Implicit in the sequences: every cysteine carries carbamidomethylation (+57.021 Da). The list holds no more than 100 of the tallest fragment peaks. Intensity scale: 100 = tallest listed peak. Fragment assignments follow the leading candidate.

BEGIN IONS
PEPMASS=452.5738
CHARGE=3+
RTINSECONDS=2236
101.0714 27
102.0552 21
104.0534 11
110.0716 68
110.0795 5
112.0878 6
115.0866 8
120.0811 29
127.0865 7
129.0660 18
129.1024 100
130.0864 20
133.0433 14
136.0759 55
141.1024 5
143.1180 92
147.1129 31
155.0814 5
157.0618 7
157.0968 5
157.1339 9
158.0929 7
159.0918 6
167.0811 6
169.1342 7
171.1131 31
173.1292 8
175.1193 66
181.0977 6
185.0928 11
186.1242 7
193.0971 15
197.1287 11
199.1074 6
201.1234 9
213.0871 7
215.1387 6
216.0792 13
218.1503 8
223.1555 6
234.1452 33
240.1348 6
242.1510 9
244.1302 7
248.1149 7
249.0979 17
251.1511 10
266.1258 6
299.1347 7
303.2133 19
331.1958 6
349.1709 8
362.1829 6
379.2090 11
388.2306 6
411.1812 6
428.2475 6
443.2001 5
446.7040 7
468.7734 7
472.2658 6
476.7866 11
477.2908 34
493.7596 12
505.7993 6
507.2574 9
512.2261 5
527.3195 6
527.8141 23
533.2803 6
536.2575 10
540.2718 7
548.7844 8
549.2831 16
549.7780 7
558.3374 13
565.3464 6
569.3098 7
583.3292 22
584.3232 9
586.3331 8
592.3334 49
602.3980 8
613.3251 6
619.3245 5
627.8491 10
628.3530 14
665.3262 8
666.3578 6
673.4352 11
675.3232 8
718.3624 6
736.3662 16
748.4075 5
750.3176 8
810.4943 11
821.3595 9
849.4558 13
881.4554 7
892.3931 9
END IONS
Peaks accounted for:
- a2, 101.07
- imm M, 104.05
- imm H, 110.07
- b2, 129.07
- y1-H2O, 129.10
- y1-NH3, 130.09
- y1, 147.11
- y2, 234.15
- b3, 242.15
- y3, 349.17
- IQH internal, 379.21
- y9++, 493.76
- b5, 507.26
- y10-H2O++, 548.78
- y10-NH3++, 549.28
- y6, 665.33
- y7-H2O, 718.36
- y7, 736.37
- b8, 748.41
- y8, 849.46
Candidates, best first:
- GAIQHLAGMKDSK (0.99)
Chemical formula: C57H98N18O18S
Calculated mass: 1354.7027 Da
Neutral mass: 1354.700 Da
Termini: one end was not made by the enzyme
Order not shown by the fragments: G1-A2, M9-K10

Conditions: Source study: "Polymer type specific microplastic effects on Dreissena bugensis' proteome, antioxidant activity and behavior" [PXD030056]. The sample analysed here came from Dreissena rostriformis bugensis. Quagga mussels (Dreissena bugensis) were exposed for nine days to microplastic particles of polyamide, polyethylene terephthalate, polystyrene or polylactic acid, or to ground mussel shell as a natural particle control. Behaviour, antioxidant enzyme activity and the digestive gland proteome were compared between exposure groups. Experimental condition: material: digestive gland. Proteins were subjected to digestion with trypsin. The mass spectrometer was Q Exactive HF-X.